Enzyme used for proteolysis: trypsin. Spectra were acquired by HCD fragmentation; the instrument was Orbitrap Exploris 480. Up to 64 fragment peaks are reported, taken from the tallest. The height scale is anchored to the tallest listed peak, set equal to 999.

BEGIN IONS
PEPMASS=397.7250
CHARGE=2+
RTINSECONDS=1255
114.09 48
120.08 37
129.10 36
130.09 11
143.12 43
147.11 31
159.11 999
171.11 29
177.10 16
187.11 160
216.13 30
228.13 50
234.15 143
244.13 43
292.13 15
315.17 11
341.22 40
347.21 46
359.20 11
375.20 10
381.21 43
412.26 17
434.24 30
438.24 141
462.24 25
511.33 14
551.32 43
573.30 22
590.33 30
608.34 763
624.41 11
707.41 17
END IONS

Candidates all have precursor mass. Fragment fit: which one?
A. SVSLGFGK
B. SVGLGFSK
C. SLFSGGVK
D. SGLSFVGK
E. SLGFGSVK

Select B (SVGLGFSK).

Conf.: near certain, 99%
Fragment ions: 120.08 is imm. F; 129.10 is y1-H2O; 130.09 is y1-NH3; 147.11 is y1; 159.11 is a2; 187.11 is b2; 216.13 is a3; 228.13 is internal GLG; 234.15 is y2; 244.13 is b3; 292.13 is internal GFS; 375.20 is internal GLGF; 381.21 is y3; 438.24 is y4; 551.32 is y5; 590.33 is y6-H2O; 608.34 is y6; 707.41 is y7
Probable second peptide in the scan: GLIVAPPK [z=2] - 171.11 is b2; 341.22 is y3; 412.26 is y4; 511.33 is y5; 624.41 is y6